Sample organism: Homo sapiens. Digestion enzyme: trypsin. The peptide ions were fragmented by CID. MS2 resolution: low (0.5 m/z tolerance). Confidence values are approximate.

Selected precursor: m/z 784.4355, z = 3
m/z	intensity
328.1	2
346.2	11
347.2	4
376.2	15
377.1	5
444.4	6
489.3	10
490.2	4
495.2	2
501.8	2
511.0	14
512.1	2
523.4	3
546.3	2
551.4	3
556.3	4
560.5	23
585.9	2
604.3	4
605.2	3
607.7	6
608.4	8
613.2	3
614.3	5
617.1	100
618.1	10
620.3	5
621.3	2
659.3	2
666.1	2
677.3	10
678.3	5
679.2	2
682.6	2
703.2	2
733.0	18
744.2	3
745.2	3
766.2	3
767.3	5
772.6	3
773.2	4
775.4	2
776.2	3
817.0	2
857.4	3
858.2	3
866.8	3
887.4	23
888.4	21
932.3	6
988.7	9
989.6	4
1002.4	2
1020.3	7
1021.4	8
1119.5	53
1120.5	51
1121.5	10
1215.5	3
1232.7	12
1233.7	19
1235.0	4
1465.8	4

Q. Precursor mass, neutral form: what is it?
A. It is 2350.285 Da, since (m/z − 1.00728) × 3 gives that value.

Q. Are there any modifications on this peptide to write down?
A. Yes, it carries a TMT 6/10/11-plex tag on the N-terminus and a TMT 6/10/11-plex tag on K17.

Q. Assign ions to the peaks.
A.
y9²⁺: 617.1
b8: 1119.5
b8²⁺: 560.5
y6: 887.4
b11²⁺: 733.0
y1: 376.2
y9: 1232.7
y4: 677.3
y2: 489.3
b16²⁺ or y7: 988.7
b7: 1020.3
y6²⁺: 444.4
y3: 620.3
y1 isotope: 377.1
y4 isotope: 678.3
b3: 604.3
y2 isotope: 490.2
b14-H2O²⁺: 857.4
y3 isotope: 621.3

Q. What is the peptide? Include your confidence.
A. [TMT6plex]-TSWPDFGVPFTPIGMLK[TMT6plex]
Reliability: 99%